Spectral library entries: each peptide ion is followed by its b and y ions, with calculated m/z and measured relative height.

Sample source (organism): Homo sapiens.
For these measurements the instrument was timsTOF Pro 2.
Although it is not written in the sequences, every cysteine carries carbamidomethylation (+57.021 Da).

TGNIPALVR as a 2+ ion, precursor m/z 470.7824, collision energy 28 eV
273.119	16	b3
274.187	16	y2
386.203	11	b4
387.271	27	y3
458.309	22	y4
555.361	100	y5
668.445	5	y6
782.488	18	y7
839.510	9	y8

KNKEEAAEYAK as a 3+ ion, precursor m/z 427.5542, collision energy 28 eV
218.150	29	y2
371.240	30	b3
381.213	100	y3
510.256	55	y4
581.293	82	y5
652.330	34	y6
771.400	44	b7
781.373	62	y7
900.442	12	b8
910.415	62	y8

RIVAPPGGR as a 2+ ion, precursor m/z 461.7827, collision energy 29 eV
232.140	35	y2
289.162	6	y3
369.261	23	b3
386.215	42	y4
440.298	70	b4
483.267	45	y5
537.351	19	b5
554.305	38	y6
653.373	100	y7
691.425	22	b7
748.446	12	b8
766.457	21	y8

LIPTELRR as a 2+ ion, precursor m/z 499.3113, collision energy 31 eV
444.304	26	y3
573.347	42	y4
674.394	59	y5
771.447	98	y6
823.504	100	b7

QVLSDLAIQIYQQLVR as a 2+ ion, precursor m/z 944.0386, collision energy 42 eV
387.271	100	y3
515.330	44	y4
543.277	17	b5
656.361	32	b6
727.398	85	b7
806.452	64	y6
919.536	53	y7
968.541	67	b9
1047.595	17	y8
1160.679	17	y9
1231.716	74	y10

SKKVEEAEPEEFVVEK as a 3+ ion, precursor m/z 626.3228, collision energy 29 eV
375.224	19	y3
386.714	40	b7^2
443.298	23	b4
451.235	77	b8^2
474.292	31	y4
488.753	100	y8^2
499.761	21	b9^2
572.340	6	b5
621.361	6	y5
628.804	14	b11^2
653.314	12	y11^2
701.383	37	b6
750.403	36	y6
772.420	31	b7
879.446	5	y7
901.463	59	b8
976.499	37	y8
1127.558	12	b10
1256.600	15	b11

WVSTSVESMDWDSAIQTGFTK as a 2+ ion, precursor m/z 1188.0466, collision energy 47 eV
452.250	88	y4
474.235	37	b4
553.298	100	y5
561.267	71	b5
660.335	66	b6
794.441	85	y7
1308.557	34	b11
1368.643	15	y12
1423.583	18	b12
1586.716	66	y14

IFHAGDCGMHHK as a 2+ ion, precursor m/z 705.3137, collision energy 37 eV
284.172	76	y2
398.219	100	b3
421.231	51	y3
469.256	46	b4
526.277	24	b5
609.293	19	y5
641.304	9	b6
769.323	21	y6
941.372	41	y8
989.397	34	b9
1012.409	67	y9
1126.456	9	b10
1149.468	18	y10

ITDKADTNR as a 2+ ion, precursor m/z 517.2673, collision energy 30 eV
390.210	46	y3
458.261	48	b4
505.237	38	y4
529.298	7	b5
576.274	100	y5
644.325	16	b6
704.369	40	y6
745.373	17	b7
819.396	16	y7
920.443	7	y8

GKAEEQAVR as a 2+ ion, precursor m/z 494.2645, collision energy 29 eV
473.283	86	y4
602.326	66	y5
643.305	18	b6
731.368	17	y6
802.405	43	y7
813.410	100	b8

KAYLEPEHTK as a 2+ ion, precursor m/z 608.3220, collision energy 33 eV
200.139	100	b2
385.219	36	y3
514.262	13	y4
611.315	43	y5
740.357	8	y6
831.425	8	b7
853.441	42	y7
1016.505	73	y8
1087.542	19	y9

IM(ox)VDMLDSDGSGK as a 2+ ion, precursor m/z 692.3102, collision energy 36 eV
261.127	23	b2
348.188	100	y4
360.195	21	b3
475.222	43	b4
550.247	29	y6
606.263	21	b5
665.274	69	y7
778.358	53	y8
909.398	21	y9
1024.425	55	y10
1123.494	53	y11
1270.529	19	y12

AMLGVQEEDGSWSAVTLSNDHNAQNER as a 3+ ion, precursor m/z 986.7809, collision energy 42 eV
373.190	29	b4
472.259	14	b5
592.756	23	y10^2
600.317	11	b6
749.356	24	y13^2
973.430	39	b9
993.457	14	y18^2
1097.472	42	y9
1115.491	30	y20^2
1180.013	100	y21^2
1322.087	25	y24^2
1378.629	74	y25^2
1398.636	11	y12

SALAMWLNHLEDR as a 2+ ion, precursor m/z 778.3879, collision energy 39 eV
272.160	48	b3
290.146	100	y2
343.198	59	b4
419.188	49	y3
474.238	58	b5
532.273	34	y4
660.317	43	b6
669.331	47	y5
773.401	23	b7
783.374	29	y6
896.458	68	y7
1082.538	71	y8
1137.587	10	b10
1213.578	60	y9
1266.630	14	b11
1284.615	10	y10